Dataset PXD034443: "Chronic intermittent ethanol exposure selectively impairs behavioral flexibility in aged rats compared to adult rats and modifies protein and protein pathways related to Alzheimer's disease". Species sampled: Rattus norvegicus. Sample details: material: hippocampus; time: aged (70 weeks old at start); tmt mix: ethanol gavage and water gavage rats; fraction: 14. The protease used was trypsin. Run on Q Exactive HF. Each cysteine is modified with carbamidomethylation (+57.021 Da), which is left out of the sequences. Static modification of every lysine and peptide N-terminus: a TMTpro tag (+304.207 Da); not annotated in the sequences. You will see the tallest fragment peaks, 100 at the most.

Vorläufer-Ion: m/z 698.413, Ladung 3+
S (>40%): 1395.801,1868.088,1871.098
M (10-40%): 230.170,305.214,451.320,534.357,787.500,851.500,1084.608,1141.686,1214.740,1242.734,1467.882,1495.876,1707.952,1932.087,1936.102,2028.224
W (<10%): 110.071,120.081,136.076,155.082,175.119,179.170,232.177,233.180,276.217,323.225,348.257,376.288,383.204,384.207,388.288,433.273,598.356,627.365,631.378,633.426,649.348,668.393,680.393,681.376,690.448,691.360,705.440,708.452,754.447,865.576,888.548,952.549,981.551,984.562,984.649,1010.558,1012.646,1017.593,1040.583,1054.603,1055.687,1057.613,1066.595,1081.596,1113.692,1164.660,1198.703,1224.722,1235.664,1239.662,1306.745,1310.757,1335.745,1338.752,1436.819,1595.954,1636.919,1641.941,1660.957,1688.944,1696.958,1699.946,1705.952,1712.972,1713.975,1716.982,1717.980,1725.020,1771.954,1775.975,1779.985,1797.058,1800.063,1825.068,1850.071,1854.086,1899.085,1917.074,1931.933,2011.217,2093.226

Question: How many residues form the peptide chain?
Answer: 10 amino acid residues.

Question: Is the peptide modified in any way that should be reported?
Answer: Yes. What should be reported: oxidation on M9.

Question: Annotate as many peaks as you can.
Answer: Imm-F (120.081); tag ion (305.214); b(1) (433.273); y(1) (451.320); y(2)-64 (534.357); y(2) (598.356); y(3)-64 (633.426); y(3)-17 (680.393); y(4)-64 (690.448); y(4) (754.447); y(5)-64 (787.500); y(5) (851.500); b(2) (865.576); y(6)-64 (888.548); y(6) (952.549); a(3) (984.649); b(3) (1012.646); y(7)-64 (1017.593); y(7) (1081.596); a(4) (1113.692); b(4) (1141.686); y(8)-64 (1164.660); a(5) (1214.740); b(5)-18 (1224.722); b(5) (1242.734); a(8) (1467.882); b(8) (1495.876); y(9) (1660.957); prec (2093.226)

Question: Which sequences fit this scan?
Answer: QKFETPGVM(+15.99)K - near certain, 99%

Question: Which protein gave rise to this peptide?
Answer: 2-oxoglutarate dehydrogenase-like, mitochondrial (Ogdhl, D3ZQD3), residues 223 to 232.